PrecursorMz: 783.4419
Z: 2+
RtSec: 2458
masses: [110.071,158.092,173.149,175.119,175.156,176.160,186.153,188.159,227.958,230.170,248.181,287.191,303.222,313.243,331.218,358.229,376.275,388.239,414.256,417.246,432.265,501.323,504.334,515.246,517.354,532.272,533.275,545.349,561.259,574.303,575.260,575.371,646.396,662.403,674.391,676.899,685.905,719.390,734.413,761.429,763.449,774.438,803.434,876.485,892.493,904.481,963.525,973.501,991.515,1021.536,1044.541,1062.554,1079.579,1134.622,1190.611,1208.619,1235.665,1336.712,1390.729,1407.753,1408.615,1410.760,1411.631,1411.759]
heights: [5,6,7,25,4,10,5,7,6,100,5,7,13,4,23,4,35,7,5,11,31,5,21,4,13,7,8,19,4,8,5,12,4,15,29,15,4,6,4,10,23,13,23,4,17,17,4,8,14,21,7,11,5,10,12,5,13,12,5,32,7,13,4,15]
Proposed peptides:
1. [TMT6plex]-TTIEETSAQK[TMT6plex]: 0.99
Modified residues: a TMT 6/10/11-plex tag on the N-terminus and a TMT 6/10/11-plex tag on K10
Elemental formula: C61[13C]8H118N14[15N]2O24
Theoretical neutral mass: 1564.8714 Da
Precursor mass error: -1.4 ppm
Cleavages seen: 9 of 9
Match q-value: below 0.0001
Organism: Drosophila melanogaster
Precursor neutral mass: 1564.869 Da
Stretches of unproven order: none
Labelled peaks:
y(1) 376.275
y(2) 504.334
y(3) 575.371
y(4) 662.403
y(5) 763.449
y(6) 892.493
y(7) 1021.536
y(8) 1134.622
y(9) 1235.665
b(1) 331.218
b(2) 432.265
b(3) 545.349
b(4) 674.391
b(5) 803.434
b(6) 904.481
b(7) 991.515
b(8) 1062.554
b(9) 1190.611
b(2)-H2O 414.256
b(7)-H2O 973.501
b(8)-H2O 1044.541
a(1) 303.222
a(3) 517.354
a(4) 646.396
a(6) 876.485
a(7) 963.525
parent-H2O²⁺ 774.438
intact tag 230.170

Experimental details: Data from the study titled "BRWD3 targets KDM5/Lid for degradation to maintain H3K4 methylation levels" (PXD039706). The sample comes from Drosophila melanogaster. The study asks how the Cul4-DDB1 substrate receptor BRWD3 controls H3K4 methylation in Drosophila. Anti-HA immunoprecipitates from embryos expressing BRWD3-HA and from Oregon-R control embryos (three biological replicates each) were TMT-labelled, pooled and analysed together to find BRWD3 interactors. Sample conditions: material: embryos; time: 18-24 h after egg laying; extract: anti-HA immunoprecipitation; mixed conditions: BRWD3-HA IP and Oregon-R control IP, 3 replicates each. Enzyme: trypsin. Acquisition: HCD on Orbitrap Fusion.